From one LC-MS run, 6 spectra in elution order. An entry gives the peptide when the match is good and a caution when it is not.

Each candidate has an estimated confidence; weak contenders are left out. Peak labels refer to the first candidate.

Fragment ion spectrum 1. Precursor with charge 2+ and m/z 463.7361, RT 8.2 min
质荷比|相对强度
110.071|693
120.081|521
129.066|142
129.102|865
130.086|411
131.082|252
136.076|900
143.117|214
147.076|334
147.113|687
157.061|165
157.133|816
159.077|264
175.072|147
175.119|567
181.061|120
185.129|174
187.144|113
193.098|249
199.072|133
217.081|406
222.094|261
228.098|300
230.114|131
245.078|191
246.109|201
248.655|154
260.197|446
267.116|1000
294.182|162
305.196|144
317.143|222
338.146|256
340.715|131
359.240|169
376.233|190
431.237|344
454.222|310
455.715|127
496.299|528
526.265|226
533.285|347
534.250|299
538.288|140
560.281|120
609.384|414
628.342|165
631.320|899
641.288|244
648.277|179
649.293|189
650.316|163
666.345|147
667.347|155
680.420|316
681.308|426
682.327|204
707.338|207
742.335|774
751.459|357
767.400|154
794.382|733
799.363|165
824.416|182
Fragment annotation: y1-H2O 129.102 | y1-NH3 130.086 | a2 131.082 | immonium Y 136.076 | y1 147.113 | b2 159.077 | y2 260.197 | y4 538.288 | y5 666.345 | y5 M+1 667.347 | y6 767.400 | y7 824.416
Assignment: TGTQYDIK isolated at M+1 (0.95)
Elemental formula: C40H64N10O15; Measured neutral mass: 925.458 Da (M+1 peak)

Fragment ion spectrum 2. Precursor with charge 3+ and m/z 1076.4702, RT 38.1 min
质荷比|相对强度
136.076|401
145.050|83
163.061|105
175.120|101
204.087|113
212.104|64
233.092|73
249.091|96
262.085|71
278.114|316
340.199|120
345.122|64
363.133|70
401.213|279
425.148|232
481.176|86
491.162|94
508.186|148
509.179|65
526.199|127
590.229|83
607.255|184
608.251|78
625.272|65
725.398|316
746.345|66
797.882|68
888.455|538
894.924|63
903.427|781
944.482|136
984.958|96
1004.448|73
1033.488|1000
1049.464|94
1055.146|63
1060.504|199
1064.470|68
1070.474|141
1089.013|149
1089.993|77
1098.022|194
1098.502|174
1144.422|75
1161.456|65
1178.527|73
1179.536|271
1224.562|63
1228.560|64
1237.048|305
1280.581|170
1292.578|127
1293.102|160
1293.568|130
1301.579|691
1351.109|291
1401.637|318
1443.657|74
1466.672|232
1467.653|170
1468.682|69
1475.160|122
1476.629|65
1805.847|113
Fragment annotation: immonium Y 136.076 | y1 175.120 | int. PN 212.104 | int. M(+15.99)T 249.091 | int. NM(+15.99) 262.085 | b2 278.114 | int. PNK 340.199 | int. NM(+15.99)T-H2O 345.122 | int. NM(+15.99)T 363.133 | y3 401.213 | b3 425.148 | b4-H2O 508.186 | b4-NH3 509.179 | b4 526.199 | b5-H2O 607.255 | b5-NH3 608.251 | b5 625.272 | y6 725.398 | y14++ 797.882 | y7 888.455 | y16-NH3++ 894.924 | y16++ 903.427 | y17++ 984.958 | y18++ 1033.488 | y9 1060.504 | precursor-NH3+++ 1070.474 | y19-H2O++ 1089.013 | y19++ 1098.022 | b9-NH3 1144.422 | b9 1161.456 | y20++ 1179.536 | y21-NH3++ 1228.560 | y21++ 1237.048 | y11 1280.581 | y22-H2O++ 1292.578 | y22++ 1301.579 | y23++ 1351.109 | y24++ 1401.637 | y13 1466.672 | y25++ 1475.160 | y16 1805.847
Assignment: YNM(+15.99)TVEDYEPYPNKGEGYGDYPNLPER isolated at M+1 (0.99)
Elemental formula: C143H200N34O50S; Measured neutral mass: 3226.389 Da (M+1 peak)

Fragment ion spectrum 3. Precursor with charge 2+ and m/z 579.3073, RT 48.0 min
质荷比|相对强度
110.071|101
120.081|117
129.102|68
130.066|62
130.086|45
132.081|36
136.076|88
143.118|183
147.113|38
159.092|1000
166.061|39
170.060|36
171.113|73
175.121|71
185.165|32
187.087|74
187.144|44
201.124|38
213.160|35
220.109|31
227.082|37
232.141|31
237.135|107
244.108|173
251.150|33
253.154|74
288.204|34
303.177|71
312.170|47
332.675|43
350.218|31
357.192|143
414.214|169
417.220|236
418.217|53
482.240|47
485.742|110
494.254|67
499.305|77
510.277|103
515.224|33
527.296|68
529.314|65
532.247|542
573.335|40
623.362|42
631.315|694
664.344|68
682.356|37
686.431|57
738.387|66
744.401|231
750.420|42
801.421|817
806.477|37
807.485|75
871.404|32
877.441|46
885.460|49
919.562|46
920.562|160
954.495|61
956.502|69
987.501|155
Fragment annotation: a2 143.118 | immonium W 159.092 | b2 171.113 | y1 175.121 | int. LV-CO 185.165 | int. LV 213.160 | y2 232.141 | int. WG 244.108 | y3 303.177 | b3 357.192 | b4 414.214 | y4 417.220 | y9-NH3++ 485.742 | y9++ 494.254 | a5 499.305 | y5-NH3 515.224 | b5 527.296 | y5 532.247 | y6 631.315 | y7 744.401 | y8 801.421 | y9 987.501
Assignment: GLWGLVN(+0.98)NAGR (0.95)
Elemental formula: C51H80N16O15; Mass error: +1.0 ppm; Measured neutral mass: 1156.600 Da

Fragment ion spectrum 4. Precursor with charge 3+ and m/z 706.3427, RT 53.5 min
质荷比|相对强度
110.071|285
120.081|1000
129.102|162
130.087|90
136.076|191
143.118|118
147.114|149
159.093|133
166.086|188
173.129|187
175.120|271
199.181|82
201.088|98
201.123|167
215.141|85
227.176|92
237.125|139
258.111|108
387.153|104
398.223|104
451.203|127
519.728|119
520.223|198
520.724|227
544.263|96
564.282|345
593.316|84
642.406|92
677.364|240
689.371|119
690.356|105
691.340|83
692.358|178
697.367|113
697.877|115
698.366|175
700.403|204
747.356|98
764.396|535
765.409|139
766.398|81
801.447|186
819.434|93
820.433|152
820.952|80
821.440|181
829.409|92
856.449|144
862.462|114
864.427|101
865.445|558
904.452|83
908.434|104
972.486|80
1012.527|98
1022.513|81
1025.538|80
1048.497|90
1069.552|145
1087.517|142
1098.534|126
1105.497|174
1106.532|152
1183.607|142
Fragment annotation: immonium H 110.071 | immonium F 120.081 | int. SL-CO 173.129 | y1 175.120 | int. LL-CO 199.181 | int. SL 201.123 | int. LL 227.176 | b3 398.223 | y3 451.203 | b12-H2O++ 544.263 | y4 564.282 | y5 677.364 | y6-CH4SO 700.403 | y6-NH3 747.356 | y6 764.396 | y7 865.445 | b9 904.452 | y8 1012.527 | b11 1048.497 | y9 1069.552 | b12-H2O 1087.517 | b12 1105.497
Assignment: IFHSFGGGTGSGFTSLLM(+15.99)ER (0.90)
Elemental formula: C94H141N25O29S; Mass error: +0.7 ppm; Measured neutral mass: 2116.006 Da; Cleavage: one end was not made by the enzyme

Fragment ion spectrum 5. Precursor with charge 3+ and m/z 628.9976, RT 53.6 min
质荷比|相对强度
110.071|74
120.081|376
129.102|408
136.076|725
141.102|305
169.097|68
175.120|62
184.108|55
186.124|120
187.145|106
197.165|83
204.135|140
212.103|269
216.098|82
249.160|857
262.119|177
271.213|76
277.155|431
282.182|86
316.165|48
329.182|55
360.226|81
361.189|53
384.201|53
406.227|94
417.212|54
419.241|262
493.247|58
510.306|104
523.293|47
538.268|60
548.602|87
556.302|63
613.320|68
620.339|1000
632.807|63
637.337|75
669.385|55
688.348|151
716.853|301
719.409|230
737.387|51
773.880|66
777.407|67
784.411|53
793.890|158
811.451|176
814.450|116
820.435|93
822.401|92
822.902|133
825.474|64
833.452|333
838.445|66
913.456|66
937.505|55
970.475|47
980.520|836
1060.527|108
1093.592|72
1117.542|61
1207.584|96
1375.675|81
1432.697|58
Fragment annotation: immonium H 110.071 | immonium F 120.081 | b2-H2O++ 141.102 | y1 175.120 | b1 186.124 | a2 271.213 | b2-NH3 282.182 | int. PAF 316.165 | y6-NH3++ 384.201 | y3 419.241 | b4 510.306 | y4 556.302 | y5 669.385 | y11++ 688.348 | b13-NH3++ 773.880 | y6 784.411 | y13++ 793.890 | b7 825.474 | y7 913.456 | y8 1060.527 | y9 1207.584 | y11 1375.675
Assignment: (+57.02)-KIPNPAFFEDLHPFR (0.65); or K(+57.02)IPNPAFFEDLHPFR (0.15); or none of these (0.20)
Measured neutral mass: 1883.971 Da

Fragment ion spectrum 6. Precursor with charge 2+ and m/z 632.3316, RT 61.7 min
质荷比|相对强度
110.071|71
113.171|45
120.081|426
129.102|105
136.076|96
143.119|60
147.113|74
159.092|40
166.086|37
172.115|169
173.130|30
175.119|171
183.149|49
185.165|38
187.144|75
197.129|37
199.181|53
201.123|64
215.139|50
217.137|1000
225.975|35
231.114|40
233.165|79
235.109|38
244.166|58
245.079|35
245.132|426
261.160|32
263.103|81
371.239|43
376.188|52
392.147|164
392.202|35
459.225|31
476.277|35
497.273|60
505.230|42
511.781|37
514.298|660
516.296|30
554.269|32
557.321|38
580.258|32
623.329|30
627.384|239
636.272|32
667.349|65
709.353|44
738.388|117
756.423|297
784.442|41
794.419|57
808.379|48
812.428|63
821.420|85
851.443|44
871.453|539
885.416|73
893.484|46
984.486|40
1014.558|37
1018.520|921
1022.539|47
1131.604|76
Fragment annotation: immonium F 120.081 | y1 175.119 | a2 217.137 | int. LF-CO 233.165 | int. FD-CO 235.109 | int. DE 245.079 | b2 245.132 | int. LF 261.160 | int. FD 263.103 | int. LFD 376.188 | int. FDE 392.147 | b3 392.202 | y4-NH3 497.273 | int. LFDE 505.230 | y4 514.298 | y5 627.384 | b5 636.272 | y6 756.423 | y7 871.453 | y8 1018.520 | y9 1131.604
Assignment: MLFDEIPLER isolated at M+1 (0.99)
Elemental formula: C57H91N13O17S; Measured neutral mass: 1262.649 Da (M+1 peak)

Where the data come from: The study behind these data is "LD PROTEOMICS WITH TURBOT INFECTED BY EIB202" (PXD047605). This one is from Scophthalmus maximus. Liver homogenised in sucrose buffer, lipid droplets purified by ultracentrifugation and washing, proteins extracted; 4D label-free LC-MS/MS on Q Exactive HF. Sample details: material: liver lipid droplets; time: 48 hours post-injection; treatment: PBS injection (control). The digest was prepared with trypsin. Fragmentation by HCD; spectra measured on Q Exactive HF.